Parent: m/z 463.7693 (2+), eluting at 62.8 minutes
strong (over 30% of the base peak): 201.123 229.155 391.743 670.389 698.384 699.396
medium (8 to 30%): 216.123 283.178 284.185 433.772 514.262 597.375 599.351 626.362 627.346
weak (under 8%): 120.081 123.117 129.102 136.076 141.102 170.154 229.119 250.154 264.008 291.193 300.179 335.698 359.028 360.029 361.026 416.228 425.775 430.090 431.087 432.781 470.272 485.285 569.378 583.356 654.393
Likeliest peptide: DIERIAPL
Certainty: 0.98
Chemical formula: C41H71N11O13 | Calculated mass: 925.5233 Da | Mass error: +0.8 ppm | Explained intensity: 57% | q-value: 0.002 | Stretches of unproven order: D1-I2, P7-L8
Ions assigned: 229.155: y2; 569.378: y5; 229.119: b2; 514.262: b4; 627.346: b5; 698.384: b6; 201.123: a2; 599.351: a5; 670.389: a6; 470.272: int. ERIA

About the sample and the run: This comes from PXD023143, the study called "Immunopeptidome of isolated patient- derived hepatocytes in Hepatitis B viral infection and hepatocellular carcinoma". Taxon: Homo sapiens. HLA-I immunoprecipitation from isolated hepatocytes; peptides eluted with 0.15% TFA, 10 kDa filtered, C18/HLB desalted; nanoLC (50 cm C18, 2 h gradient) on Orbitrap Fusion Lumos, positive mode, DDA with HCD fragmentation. No protease digestion was performed before the peptides were measured. Setup: Orbitrap Fusion Lumos, HCD.